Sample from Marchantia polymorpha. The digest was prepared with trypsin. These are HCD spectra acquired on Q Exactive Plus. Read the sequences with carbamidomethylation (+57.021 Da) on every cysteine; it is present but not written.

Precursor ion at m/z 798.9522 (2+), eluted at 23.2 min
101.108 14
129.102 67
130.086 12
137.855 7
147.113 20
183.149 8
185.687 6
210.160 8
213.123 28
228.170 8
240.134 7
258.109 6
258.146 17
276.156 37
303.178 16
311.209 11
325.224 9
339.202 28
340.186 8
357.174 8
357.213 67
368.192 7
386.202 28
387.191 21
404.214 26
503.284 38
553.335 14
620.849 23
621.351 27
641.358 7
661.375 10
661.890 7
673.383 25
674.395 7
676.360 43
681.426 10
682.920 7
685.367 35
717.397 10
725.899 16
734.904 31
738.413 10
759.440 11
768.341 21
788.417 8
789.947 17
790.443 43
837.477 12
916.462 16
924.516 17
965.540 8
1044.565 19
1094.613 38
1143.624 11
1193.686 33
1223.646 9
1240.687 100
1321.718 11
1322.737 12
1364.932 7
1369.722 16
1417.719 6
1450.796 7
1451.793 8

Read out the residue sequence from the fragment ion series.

Precursor neutral mass is 1595.890 Da (m/z 798.9522, charge state 2+).

y ladder (C-terminus first), start = water + proton (19.018):
y1 147.113: +128.095 = K
y2 276.156: +129.043 = E
y3 404.214: +128.058 = Q
y4 503.284: +99.070 = V
y6 673.383: +170.099 = maybe A + V, or G + L/I; order not shown
y7 788.417: +115.034 = D
y8 916.462: +128.045 = Q
y9 1044.565: +128.103 = K
y10 1143.624: +99.059 = V
y11 1240.687: +97.063 = P
y12 1369.722: +129.035 = E
Step from the final y ion to the whole peptide (MH+): 227.18 = maybe K + V; order not shown

We read the b series from the N-terminus, starting from a proton (1.007):
b2 228.170: +227.163 = maybe K + V; order not shown
b3 357.213: +129.043 = E
b5 553.335: +196.122 = maybe P + V; order not shown
b6 681.426: +128.091 = K
b8 924.516: +243.090 = maybe D + Q, or E + N, or G + W; order not shown
b10 1094.613: +170.097 = maybe A + V, or G + L/I; order not shown
b11 1193.686: +99.073 = V
b13 1450.796: +257.110 = maybe A + W, or E + Q; order not shown
Taking water and the last b ion from MH+ leaves 128.09 = K

That gives (227.163 Da)EPVKQD(170.097 Da)VQEK; these steps do not settle the rest.

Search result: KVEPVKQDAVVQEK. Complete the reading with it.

227.163: KV, 227.163 by calculation
170.097: AV, 170.106 by calculation
Whole peptide: calculated 1595.888 Da, measured 1595.890.

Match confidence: 99%
Fragment matches:
147.11	y1
276.16	y2
404.21	y3
503.28	y4
673.38	y6
788.42	y7
916.46	y8
1044.57	y9
1143.62	y10
1240.69	y11
620.85	y11²⁺
1369.72	y12
685.37	y12²⁺
734.90	y13²⁺
228.17	b2
357.21	b3
553.34	b5
681.43	b6
924.52	b8
1094.61	b10
1193.69	b11
661.38	b12²⁺
1450.80	b13
725.90	b13²⁺
129.10	y1-H2O
130.09	y1-NH3
258.15	y2-H2O
386.20	y3-H2O
387.19	y3-NH3
1223.65	y11-NH3
676.36	y12-H2O²⁺
1451.79	y13-NH3
210.16	b2-H2O
339.20	b3-H2O
340.19	b3-NH3
717.40	b13-NH3²⁺
101.11	a1
789.95	parent-H2O²⁺
790.44	parent-NH3²⁺
258.11	int. QE
325.22	int. PVK
357.17	int. VQE
621.35	y11²⁺ isotope